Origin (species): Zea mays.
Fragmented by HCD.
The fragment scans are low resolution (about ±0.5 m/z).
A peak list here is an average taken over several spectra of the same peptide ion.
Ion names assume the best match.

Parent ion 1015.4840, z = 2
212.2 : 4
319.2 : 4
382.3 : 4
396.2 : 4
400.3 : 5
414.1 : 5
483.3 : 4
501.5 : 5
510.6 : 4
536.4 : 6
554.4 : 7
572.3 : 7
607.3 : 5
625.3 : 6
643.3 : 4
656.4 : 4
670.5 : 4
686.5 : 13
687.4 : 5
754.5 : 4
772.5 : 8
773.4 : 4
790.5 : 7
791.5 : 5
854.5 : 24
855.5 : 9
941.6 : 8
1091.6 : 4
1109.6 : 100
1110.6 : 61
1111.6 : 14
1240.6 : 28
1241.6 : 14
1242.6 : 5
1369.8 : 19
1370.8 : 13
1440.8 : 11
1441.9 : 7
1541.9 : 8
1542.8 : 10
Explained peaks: {"y3 +GSR": 319.2, "y7": 686.5, "y9 +PA": 854.5, "y10 +S": 941.6, "y12 +PA": 1109.6, "y13 +M": 1240.6, "y14 +E": 1369.8, "y15 +A": 1440.8, "y16 +T": 1541.9, "b9": 790.5, "y5-NH3": 501.5, "y12-H2O": 1091.6, "b3-H2O": 212.2, "b5-H2O": 400.3, "b7-H2O": 572.3, "b8-H2O": 643.3, "b9-H2O": 772.5, "y7+i": 687.4, "y9+i": 855.5, "y12+i": 1110.6, "y13+i": 1241.6, "y14+i": 1370.8}
Top hit: ASASTATAEMPASPAPAQAGSR (highly likely)
PTMs: none
Molecular formula: C82H136N26O32S
Explained intensity: 78%
Bond coverage: 9 of 21
Order taken from the database: A1-A6, P11-A12, P14-A15, P16-A19, G20-R22